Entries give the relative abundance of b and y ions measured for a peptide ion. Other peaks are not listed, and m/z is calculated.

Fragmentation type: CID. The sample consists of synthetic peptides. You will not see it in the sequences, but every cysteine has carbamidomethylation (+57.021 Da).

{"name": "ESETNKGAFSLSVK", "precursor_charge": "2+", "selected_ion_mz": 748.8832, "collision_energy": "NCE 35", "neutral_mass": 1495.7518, "ms2": [[246.181,6,"y2"],[333.213,17,"y3"],[346.124,1,"b3"],[376.221,4,"y7^2"],[409.188,2,"b8^2"],[446.297,7,"y4"],[447.172,3,"b4"],[468.779,2,"y9^2"],[482.722,2,"b9^2"],[525.801,10,"y10^2"],[526.238,5,"b10^2"],[533.329,32,"y5"],[561.215,2,"b5"],[576.325,35,"y11^2"],[582.780,1,"b11^2"],[626.296,5,"b12^2"],[640.846,15,"y12^2"],[675.830,6,"b13^2"],[680.398,35,"y6"],[684.362,22,"y13^2"],[689.310,19,"b6"],[808.456,100,"y8"],[817.369,6,"b8"],[936.551,2,"y9"],[964.437,6,"b9"],[1050.594,13,"y10"],[1051.469,7,"b10"],[1151.642,6,"y11"],[1164.553,5,"b11"],[1251.585,1,"b12"],[1280.684,2,"y12"],[1350.654,7,"b13"],[1367.717,3,"y13"]]}

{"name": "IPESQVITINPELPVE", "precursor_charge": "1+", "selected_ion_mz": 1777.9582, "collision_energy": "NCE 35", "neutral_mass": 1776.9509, "ms2": [[555.277,2,"b5"],[654.346,25,"b6"],[683.361,6,"y6"],[767.430,17,"b7"],[797.404,14,"y7"],[868.477,16,"b8"],[981.562,50,"b9"],[1011.536,9,"y9"],[1095.604,56,"b10"],[1124.620,5,"y10"],[1192.657,2,"b11"],[1223.688,2,"y11"],[1321.700,27,"b12"],[1434.784,100,"b13"],[1438.779,2,"y13"],[1531.837,3,"b14"],[1567.821,1,"y14"],[1630.905,28,"b15"]]}

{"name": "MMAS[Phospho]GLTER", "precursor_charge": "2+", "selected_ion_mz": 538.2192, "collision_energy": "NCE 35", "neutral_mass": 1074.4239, "ms2": [[175.119,13,"y1"],[259.650,11,"y4^2"],[263.088,42,"b2"],[288.161,4,"y5^2"],[304.162,11,"y2"],[334.125,19,"b3"],[371.660,2,"y6^2"],[405.209,40,"y3"],[407.179,100,"y7^2"],[472.699,26,"y8^2"],[501.124,6,"b4"],[518.293,19,"y4"],[575.315,21,"y5"],[671.229,8,"b6"],[742.313,23,"y6"],[772.277,6,"b7"],[813.350,77,"y7"],[901.320,8,"b8"],[944.391,13,"y8"]]}

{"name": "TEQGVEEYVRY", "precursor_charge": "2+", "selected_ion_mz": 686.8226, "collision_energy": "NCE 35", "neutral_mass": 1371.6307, "ms2": [[231.098,6,"b2"],[338.182,41,"y2"],[359.156,14,"b3"],[365.182,5,"y5^2"],[416.178,4,"b4"],[437.251,17,"y3"],[479.237,4,"y7^2"],[507.748,1,"y8^2"],[515.246,26,"b5"],[571.777,88,"y9^2"],[596.286,100,"b10^2"],[600.314,26,"y4"],[636.299,4,"y10^2"],[644.289,11,"b6"],[729.357,24,"y5"],[773.331,8,"b7"],[858.399,61,"y6"],[936.395,9,"b8"],[957.468,5,"y7"],[1014.489,27,"y8"],[1035.463,18,"b9"],[1142.548,14,"y9"],[1191.564,5,"b10"]]}

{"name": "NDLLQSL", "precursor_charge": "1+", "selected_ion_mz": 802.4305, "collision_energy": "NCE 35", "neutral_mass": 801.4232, "ms2": [[230.077,2,"b2"],[343.161,64,"b3"],[347.193,23,"y3"],[456.245,66,"b4"],[460.277,14,"y4"],[573.361,9,"y5"],[584.304,77,"b5"],[671.336,100,"b6"],[688.388,5,"y6"]]}

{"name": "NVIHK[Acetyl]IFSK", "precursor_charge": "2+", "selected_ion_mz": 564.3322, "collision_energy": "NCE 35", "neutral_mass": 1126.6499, "ms2": [[214.119,19,"b2"],[234.145,10,"y2"],[327.203,16,"b3"],[381.213,17,"y3"],[401.235,26,"y6^2"],[447.763,2,"b7^2"],[457.777,100,"y7^2"],[464.262,12,"b4"],[491.279,1,"b8^2"],[494.297,14,"y4"],[507.311,13,"y8^2"],[634.367,13,"b5"],[664.403,45,"y5"],[747.451,21,"b6"],[801.462,100,"y6"],[894.520,19,"b7"],[914.546,78,"y7"],[981.552,8,"b8"]]}

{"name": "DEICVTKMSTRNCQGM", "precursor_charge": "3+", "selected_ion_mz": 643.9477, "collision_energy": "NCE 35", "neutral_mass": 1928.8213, "ms2": [[207.080,8,"y2"],[245.077,19,"b2"],[335.138,3,"y3"],[358.161,12,"b3"],[383.160,1,"y6^2"],[423.705,7,"b7^2"],[433.684,2,"y7^2"],[477.200,4,"y8^2"],[489.225,7,"b8^2"],[495.169,5,"y4"],[518.192,8,"b4"],[532.741,9,"b9^2"],[542.720,5,"y9^2"],[583.265,9,"b10^2"],[606.768,10,"y10^2"],[609.212,12,"y5"],[617.260,17,"b5"],[657.292,18,"y11^2"],[661.316,21,"b11^2"],[706.826,23,"y12^2"],[718.308,15,"b6"],[765.313,6,"y6"],[786.841,92,"y13^2"],[798.352,26,"b13^2"],[843.383,73,"y14^2"],[846.403,10,"b7"],[862.382,100,"b14^2"],[866.361,6,"y7"],[890.892,69,"b15^2"],[907.904,2,"y15^2"],[953.393,4,"y8"],[977.443,3,"b8"],[1084.433,3,"y9"]]}

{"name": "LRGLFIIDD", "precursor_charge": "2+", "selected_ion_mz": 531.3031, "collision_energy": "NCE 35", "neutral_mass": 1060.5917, "ms2": [[220.653,5,"b4^2"],[249.072,44,"y2"],[270.192,2,"b2"],[327.214,17,"b3"],[350.729,2,"b6^2"],[362.156,23,"y3"],[407.271,19,"b7^2"],[440.298,9,"b4"],[464.784,100,"b8^2"],[475.240,10,"y4"],[587.366,10,"b5"],[622.308,6,"y5"],[700.450,67,"b6"],[792.414,2,"y7"],[813.535,95,"b7"],[928.561,5,"b8"]]}

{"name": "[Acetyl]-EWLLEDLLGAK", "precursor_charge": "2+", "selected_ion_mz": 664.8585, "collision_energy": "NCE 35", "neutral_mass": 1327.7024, "ms2": [[218.150,3,"y2"],[275.171,38,"y3"],[308.687,1,"y6^2"],[358.140,34,"b2"],[388.255,15,"y4"],[429.750,1,"y8^2"],[471.224,75,"b3"],[486.292,3,"y9^2"],[501.340,11,"y5"],[579.332,57,"y10^2"],[584.308,65,"b4"],[616.366,50,"y6"],[713.350,17,"b5"],[745.409,100,"y7"],[828.377,8,"b6"],[858.493,78,"y8"],[941.461,27,"b7"],[971.577,17,"y9"],[1054.546,54,"b8"],[1111.567,11,"b9"],[1157.656,2,"y10"],[1182.604,24,"b10"]]}

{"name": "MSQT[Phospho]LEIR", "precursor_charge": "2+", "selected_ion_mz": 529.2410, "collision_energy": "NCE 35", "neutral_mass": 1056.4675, "ms2": [[175.119,20,"y1"],[219.080,8,"b2"],[288.203,81,"y2"],[347.138,7,"b3"],[356.175,3,"y5^2"],[417.246,100,"y3"],[420.205,23,"y6^2"],[463.721,44,"y7^2"],[641.236,12,"b5"],[711.344,17,"y5"],[770.279,16,"b6"],[839.402,11,"y6"],[883.363,12,"b7"],[926.434,23,"y7"]]}